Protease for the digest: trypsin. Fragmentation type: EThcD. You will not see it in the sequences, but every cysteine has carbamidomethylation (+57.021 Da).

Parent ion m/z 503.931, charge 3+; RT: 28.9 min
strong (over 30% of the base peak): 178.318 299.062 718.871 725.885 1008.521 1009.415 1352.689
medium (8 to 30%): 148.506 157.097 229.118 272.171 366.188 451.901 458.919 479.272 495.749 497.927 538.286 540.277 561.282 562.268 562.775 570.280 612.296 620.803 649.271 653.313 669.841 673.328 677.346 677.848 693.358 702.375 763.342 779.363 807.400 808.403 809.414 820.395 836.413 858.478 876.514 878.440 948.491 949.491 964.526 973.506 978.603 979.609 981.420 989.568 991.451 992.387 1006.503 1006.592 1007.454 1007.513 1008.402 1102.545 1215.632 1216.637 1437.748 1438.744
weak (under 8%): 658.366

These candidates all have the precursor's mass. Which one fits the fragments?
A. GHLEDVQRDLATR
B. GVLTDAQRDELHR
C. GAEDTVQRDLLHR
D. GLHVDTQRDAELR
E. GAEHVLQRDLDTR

Candidate B. Matched b, y, c and z fragment ions: 3 for A, 15 for B, 4 for C, 2 for D and 3 for E.

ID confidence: 99%
Peak assignments: 157.097 b2 | 451.901 y11+++ | 497.927 p-H2O+++ | 538.286 z4 | 562.268 z9++ | 570.280 y9++ | 612.296 y10-NH3++ | 620.803 y10++ | 653.313 z5 | 677.346 y11++ | 677.848 y11++ isotope | 702.375 c7 | 718.871 z12++ | 808.403 y6-NH3 | 809.414 z6 | 858.478 c8 | 973.506 c9 | 1102.545 c10 | 1215.632 c11 | 1216.637 c11 isotope | 1352.689 c12 | 1437.748 z12+H | 1438.744 z12+H isotope